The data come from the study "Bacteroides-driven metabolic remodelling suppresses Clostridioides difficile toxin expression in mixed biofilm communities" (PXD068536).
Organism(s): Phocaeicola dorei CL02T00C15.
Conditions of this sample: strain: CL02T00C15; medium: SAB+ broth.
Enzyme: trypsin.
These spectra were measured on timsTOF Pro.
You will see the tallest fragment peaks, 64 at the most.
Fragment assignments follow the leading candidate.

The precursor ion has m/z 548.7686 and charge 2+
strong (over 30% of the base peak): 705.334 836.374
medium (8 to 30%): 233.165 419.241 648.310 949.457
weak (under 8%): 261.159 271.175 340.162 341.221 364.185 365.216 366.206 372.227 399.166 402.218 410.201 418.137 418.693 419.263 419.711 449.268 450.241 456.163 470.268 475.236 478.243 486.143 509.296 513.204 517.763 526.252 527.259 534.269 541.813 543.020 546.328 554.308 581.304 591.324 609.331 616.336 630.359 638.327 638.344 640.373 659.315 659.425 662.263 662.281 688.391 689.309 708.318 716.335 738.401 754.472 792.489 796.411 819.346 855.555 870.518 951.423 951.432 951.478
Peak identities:
* 836.374 = y7
* 705.334 = y6
* 233.165 = a2
* 949.457 = y8
* 419.241 = y3
* 648.310 = y5
* 261.159 = b2
* 819.346 = y7-NH3
* 534.269 = y4
* 418.137 = internal MGND
* 418.693 = y7²⁺
* 475.236 = y8²⁺
* 402.218 = y3-NH3
* 271.175 = y2-NH3
Sequence: FLMGNDMLR, 99%
Mods: none
Molecular formula: C47H77N13O13S2
Bonds covered: 6 of 8
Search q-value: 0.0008
Order not fixed by the main ion series: M7-R9